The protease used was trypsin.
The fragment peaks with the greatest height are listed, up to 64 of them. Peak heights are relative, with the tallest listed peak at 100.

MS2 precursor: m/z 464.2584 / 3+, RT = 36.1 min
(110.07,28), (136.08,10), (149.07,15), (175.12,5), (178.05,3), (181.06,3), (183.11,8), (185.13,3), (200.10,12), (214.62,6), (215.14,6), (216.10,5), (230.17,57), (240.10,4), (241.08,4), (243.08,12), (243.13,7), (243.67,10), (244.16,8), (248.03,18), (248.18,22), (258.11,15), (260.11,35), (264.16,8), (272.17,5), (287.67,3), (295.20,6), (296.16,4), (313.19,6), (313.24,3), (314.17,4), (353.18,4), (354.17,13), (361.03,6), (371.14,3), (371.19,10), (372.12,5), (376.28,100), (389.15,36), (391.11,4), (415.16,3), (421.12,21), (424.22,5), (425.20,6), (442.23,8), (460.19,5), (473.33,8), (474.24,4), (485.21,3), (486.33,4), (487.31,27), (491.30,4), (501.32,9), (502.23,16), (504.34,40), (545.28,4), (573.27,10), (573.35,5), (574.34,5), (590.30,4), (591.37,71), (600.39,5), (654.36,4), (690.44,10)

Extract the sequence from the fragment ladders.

The neutral mass calculated from the precursor m/z 464.2584 and charge 3+ is 1389.753 Da.

y ladder, starting at 19.018 for water plus a proton, read from the C-terminus:
y1 376.28: +357.26 = K(+229.16)
y2 504.34: +128.06 = Q
y3 591.37: +87.03 = S
y4 690.44: +99.07 = V
From the last y ion up to MH+: 700.32 = an open gap

Starting from a proton (1.007), the b series reads from the N-terminus:
b2 260.11: +259.10 = perhaps C(+57.02) + V, or M + Q (order unknown)
b3 389.15: +129.04 = E
b4 502.23: +113.08 = L/I
b5 573.27: +71.04 = A

The complement of y 690.44 lies 128.06 from b 573.27: Q

Sequence with mass gaps: [259.10 Da]ELAQVSQK(tmt). Each L may be isoleucine.

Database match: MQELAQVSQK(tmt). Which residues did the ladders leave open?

259.10 Da is MQ, whose residues add up to 259.099.
Its calculated mass is 1389.749 Da, and the precursor gives 1389.753.

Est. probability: 0.99
Matched peaks: y1 376.28, y3 591.37, cleaved tag 230.17, y2 504.34, b3 389.15, b2 260.11, y2-NH3 487.31, b4 502.23, QE internal 258.11, AQ internal 200.10, b2-NH3 243.08, b5 573.27, QEL internal 371.19, y4 690.44, y2-NH3 2+ 244.16, QELA internal 442.23, EL internal 243.13, LAQ internal 313.19, EL-CO internal 215.14, b3-NH3 372.12, y3-H2O 573.35, SQ internal 216.10, y3-NH3 574.34, y2-H2O 486.33, ELA internal 314.17, a4 474.24, QEL-H2O internal 353.18, QE-H2O internal 240.10, ELA-H2O internal 296.16, a5 545.28, LA internal 185.13, y3-NH3 2+ 287.67, b3-H2O 371.14, b4-NH3 485.21